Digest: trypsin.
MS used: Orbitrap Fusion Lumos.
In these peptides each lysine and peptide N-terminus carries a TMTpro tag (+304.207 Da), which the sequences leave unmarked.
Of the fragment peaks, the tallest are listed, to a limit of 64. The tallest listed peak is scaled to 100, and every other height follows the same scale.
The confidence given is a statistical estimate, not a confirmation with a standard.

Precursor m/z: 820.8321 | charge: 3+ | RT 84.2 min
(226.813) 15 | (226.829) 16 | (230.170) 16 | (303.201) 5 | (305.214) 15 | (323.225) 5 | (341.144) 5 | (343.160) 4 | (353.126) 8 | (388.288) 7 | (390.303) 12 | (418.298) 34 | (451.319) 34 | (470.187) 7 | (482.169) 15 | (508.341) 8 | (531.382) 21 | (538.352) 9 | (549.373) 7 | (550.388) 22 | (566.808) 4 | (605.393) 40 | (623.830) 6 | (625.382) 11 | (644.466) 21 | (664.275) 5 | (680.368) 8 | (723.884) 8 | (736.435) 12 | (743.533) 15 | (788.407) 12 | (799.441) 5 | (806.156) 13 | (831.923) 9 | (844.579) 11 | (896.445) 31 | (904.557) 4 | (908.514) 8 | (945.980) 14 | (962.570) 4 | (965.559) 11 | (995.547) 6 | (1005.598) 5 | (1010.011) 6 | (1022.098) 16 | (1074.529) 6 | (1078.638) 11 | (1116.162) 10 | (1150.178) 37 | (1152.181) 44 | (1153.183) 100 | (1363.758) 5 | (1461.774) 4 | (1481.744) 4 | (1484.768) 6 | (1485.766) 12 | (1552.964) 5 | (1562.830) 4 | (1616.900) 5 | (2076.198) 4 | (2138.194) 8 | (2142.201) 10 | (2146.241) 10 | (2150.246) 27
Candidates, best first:
- LLLVTPRPGTISPWSSK	firm
Modified residues: only the fixed ones
Intensity explained: 29%
Cleavages seen: 11 of 16
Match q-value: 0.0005
Precursor neutral mass: 2459.474 Da
Stretches of unproven order: P6-R7, P8-I11, P13-W14
Labelled peaks:
451.319	y1
538.352	y2
625.382	y3
908.514	y5
995.547	y6
1363.758	y10
1616.900	y12
965.559	y15++
1022.098	y16++
418.298	b1
531.382	b2
644.466	b3
743.533	b4
844.579	b5
549.373	b7++
1552.964	b12
390.303	a1
305.214	intact tag